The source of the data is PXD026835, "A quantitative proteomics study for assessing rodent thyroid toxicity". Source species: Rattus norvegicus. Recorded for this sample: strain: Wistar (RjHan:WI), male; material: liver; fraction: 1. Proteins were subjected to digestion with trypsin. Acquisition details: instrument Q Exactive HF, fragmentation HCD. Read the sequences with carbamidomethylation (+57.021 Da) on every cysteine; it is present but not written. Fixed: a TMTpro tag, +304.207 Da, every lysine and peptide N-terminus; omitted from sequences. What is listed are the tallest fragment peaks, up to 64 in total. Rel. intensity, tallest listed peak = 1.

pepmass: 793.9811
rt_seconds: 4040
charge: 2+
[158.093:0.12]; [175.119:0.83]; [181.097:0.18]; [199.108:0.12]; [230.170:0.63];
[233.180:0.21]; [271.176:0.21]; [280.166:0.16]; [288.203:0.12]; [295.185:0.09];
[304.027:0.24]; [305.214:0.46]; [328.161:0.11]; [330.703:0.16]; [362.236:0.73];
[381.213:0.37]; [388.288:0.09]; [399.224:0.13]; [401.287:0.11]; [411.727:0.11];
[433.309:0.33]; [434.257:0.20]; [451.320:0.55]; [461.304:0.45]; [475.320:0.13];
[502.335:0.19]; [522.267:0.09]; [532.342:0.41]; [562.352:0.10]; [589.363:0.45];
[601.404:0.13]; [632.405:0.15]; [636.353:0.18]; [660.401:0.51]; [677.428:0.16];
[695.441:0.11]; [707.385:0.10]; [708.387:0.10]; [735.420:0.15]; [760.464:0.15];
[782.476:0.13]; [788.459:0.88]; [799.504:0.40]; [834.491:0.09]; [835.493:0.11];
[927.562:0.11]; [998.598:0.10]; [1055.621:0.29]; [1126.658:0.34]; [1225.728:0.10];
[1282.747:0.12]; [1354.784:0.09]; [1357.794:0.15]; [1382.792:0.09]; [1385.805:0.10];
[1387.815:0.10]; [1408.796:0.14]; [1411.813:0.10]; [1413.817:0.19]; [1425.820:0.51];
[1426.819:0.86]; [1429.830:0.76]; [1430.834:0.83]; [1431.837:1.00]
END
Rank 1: GVAGAQPTVTLLR (very strong)
Mods: only the fixed ones
Chemical formula: C64[13C]7H124N18[15N]2O20
Calculated monoisotopic mass: 1585.9476 Da
Error: +0.0 ppm
Share of listed intensity explained: 47%
Cleavages seen: 11 of 12
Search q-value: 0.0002
Protein match: Prolow-density lipoprotein receptor-related protein 1 (Lrp1, G3V928)
Location: 772-784
Residues the ladder does not order: P7-T8
Peak annotations: 158.093 [y1-NH3+]; 175.119 [y1+]; 181.097 [int(PT-H2O)]; 199.108 [int(PT)]; 271.176 [y2-NH3+]; 288.203 [y2+]; 305.214 [tag ion]; 328.161 [int(AGAQ)]; 362.236 [b1+]; 399.224 [int(PTVT)]; 401.287 [y3+]; 433.309 [a2+]; 461.304 [b2+]; 502.335 [y4+]; 532.342 [b3+]; 589.363 [b4+]; 601.404 [y5+]; 632.405 [a5+]; 660.401 [b5+]; 760.464 [a6+]; 782.476 [y7-NH3+]; 788.459 [b6+]; 799.504 [y7+]; 927.562 [y8+]; 998.598 [y9+]; 1055.621 [y10+]; 1126.658 [y11+]; 1225.728 [y12+]